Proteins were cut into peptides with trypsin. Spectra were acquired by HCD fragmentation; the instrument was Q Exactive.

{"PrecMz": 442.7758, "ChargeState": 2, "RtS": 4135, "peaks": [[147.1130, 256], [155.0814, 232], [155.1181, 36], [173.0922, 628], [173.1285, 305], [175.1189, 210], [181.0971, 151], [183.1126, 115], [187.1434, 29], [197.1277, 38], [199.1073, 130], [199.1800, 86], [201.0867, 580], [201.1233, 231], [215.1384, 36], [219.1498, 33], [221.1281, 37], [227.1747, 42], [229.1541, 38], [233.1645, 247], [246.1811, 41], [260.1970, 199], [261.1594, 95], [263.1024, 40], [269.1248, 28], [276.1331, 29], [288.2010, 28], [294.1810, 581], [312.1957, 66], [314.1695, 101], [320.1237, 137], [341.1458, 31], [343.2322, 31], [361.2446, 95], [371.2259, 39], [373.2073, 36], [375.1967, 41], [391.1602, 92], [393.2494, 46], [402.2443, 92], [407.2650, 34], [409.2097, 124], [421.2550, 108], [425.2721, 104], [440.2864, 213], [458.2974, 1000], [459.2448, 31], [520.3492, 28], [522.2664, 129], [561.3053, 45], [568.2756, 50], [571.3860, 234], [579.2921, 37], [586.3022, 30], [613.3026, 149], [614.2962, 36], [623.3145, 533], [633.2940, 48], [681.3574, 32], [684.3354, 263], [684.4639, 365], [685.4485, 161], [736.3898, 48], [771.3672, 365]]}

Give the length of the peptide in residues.
Residue count: 8.

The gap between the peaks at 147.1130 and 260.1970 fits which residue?
Gap: 113.0840 | Match: leucine or isoleucine (L/I) | Residue mass: 113.0841

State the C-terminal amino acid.
It is lysine (K).

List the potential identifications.
AELLPTIK
Estimated probability: 0.99

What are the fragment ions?
147.1130 y1, 260.1970 y2, 361.2446 y3, 458.2974 y4, 571.3860 y5, 684.4639 y6, 201.0867 b2, 314.1695 b3, 343.2322 y3-H2O, 440.2864 y4-H2O, 173.0922 a2

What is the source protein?
GPI inositol-deacylase (Pgap1, Q765A7), residues 417 to 424.

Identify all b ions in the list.
b2 and b3.